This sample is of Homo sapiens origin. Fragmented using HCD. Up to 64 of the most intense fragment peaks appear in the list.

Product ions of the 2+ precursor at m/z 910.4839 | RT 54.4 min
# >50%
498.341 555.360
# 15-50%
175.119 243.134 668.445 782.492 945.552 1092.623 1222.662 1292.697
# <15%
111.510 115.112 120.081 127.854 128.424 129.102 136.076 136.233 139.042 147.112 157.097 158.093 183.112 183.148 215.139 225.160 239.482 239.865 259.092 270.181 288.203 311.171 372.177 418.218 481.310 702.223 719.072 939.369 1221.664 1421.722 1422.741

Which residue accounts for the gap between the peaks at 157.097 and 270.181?
Difference 113.084, in line with leucine or isoleucine (L/I) (residue mass 113.084).

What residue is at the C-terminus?
Arginine [R].

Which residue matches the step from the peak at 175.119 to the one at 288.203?
The match is leucine or isoleucine (L/I): gap 113.084, residue mass 113.084.

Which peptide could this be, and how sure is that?
GVLEEAEFYNIGPLIR
Certainty: 99%
Other contenders: none

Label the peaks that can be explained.
175.119	y1 +R
288.203	y2 +I
498.341	y4 +PL
555.360	y5 +G
668.445	y6 +I
782.492	y7 +N
945.552	y8 +Y
1092.623	y9 +F
1221.664	y10 +E
1292.697	y11 +A
157.097	b2 +GV
270.181	b3 +L
158.093	y1-NH3
481.310	y4-NH3
129.102	a2
215.139	internal LE-CO
243.134	internal LE
259.092	internal EE
372.177	internal LEE
120.081	immonium F
136.076	immonium Y